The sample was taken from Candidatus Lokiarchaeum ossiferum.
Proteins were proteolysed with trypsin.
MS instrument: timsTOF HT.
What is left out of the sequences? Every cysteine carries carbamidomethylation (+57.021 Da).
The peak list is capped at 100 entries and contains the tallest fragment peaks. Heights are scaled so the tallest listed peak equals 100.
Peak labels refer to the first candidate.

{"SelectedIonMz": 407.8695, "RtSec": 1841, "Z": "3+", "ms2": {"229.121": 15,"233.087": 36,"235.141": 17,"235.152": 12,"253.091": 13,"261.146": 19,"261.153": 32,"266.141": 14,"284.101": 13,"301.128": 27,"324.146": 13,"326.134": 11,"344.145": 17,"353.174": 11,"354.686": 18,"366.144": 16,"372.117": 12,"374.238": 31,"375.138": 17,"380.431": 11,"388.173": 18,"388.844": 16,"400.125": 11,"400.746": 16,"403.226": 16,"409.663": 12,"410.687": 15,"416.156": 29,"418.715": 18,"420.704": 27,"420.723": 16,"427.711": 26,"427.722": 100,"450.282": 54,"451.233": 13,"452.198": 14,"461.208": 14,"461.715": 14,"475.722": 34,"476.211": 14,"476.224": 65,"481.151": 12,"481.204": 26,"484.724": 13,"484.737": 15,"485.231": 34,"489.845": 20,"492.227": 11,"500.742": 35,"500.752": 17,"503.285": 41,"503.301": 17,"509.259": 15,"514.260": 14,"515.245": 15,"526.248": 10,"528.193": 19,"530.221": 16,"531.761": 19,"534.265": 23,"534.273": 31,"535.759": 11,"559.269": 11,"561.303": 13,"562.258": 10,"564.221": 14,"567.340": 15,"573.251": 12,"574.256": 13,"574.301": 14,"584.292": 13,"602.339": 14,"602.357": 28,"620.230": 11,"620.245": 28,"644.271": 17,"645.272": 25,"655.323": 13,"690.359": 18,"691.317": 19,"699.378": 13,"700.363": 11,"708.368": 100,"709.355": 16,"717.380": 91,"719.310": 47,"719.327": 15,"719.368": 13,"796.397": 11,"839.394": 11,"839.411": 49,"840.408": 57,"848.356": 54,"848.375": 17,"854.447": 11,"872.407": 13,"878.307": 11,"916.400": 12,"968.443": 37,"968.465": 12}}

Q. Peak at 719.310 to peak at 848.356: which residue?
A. The difference is 129.046, which corresponds to glutamate (E), residue mass 129.043.

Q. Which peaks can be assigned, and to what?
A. y3 +GGK = 261.15 | y4 +I = 374.24 | y5 +E = 503.29 | y6 +V = 602.36 | y7 +D = 717.38 | y8 +H = 854.45 | y8++ = 427.72 | y9++ +Y = 509.26 | b5 = 620.25 | b6 +V = 719.31 | b7 +E = 848.36 | y7-H2O = 699.38 | y7-NH3 = 700.36 | y8-H2O++ = 418.72 | y9-NH3++ = 500.74 | a6 = 691.32 | int. DVE-H2O = 326.13 | int. DVE = 344.15 | int. YHD = 416.16 | int. HDVE = 481.20

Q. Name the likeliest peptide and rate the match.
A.
1. GFYHDVEIGGK | confident, 99%

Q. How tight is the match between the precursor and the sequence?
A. Calculated m/z 407.8681 implies an error of +3.3 ppm.

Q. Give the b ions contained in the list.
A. b5, b6 and b7.